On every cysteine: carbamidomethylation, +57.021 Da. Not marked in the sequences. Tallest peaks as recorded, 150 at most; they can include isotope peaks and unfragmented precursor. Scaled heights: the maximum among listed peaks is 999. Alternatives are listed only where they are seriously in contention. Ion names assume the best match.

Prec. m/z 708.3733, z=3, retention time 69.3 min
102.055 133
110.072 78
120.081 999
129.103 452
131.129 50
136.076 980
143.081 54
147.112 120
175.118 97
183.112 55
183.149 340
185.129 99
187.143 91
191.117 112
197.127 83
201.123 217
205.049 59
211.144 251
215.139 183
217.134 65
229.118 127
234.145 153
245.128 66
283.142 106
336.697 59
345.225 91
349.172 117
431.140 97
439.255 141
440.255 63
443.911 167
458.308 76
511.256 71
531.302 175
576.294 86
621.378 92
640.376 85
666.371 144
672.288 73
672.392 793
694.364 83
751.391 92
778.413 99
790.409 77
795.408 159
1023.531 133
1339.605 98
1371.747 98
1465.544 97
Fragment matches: 102.055 [imm(E)], 120.081 [imm(F)], 129.103 [y1-H2O], 136.076 [imm(Y)], 147.112 [y1], 183.149 [int(IP-CO)], 187.143 [int(TL-CO)], 197.127 [int(TL-H2O)], 201.123 [int(LD-CO)], 211.144 [int(IP)], 215.139 [int(TL)], 229.118 [int(LD)], 234.145 [y2], 336.697 [y6 2+], 349.172 [y3], 431.140 [int(DAED)], 439.255 [int(DIPL)], 440.255 [int(DIPL) isotope], 531.302 [b4], 666.371 [a5], 672.392 [y6], 694.364 [b5], 795.408 [b6], 1023.531 [b8]
Assignment: RLFNYTLDAEDIPLLDSK [90%]
Mods: none; Molecular formula: C96H151N23O31; Mass error: +1.6 ppm; Share of listed intensity explained: 74%; Cleavages seen: 8 of 17; Measured neutral mass: 2122.098 Da; Order not shown by the fragments: R1-N4, L7-D8, A9-I12, P13-L15

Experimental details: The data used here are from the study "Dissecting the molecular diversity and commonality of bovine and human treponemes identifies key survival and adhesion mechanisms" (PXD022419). The sample: material: cell pellet. Cleaved with trypsin. The instrument in this experiment was Q Exactive.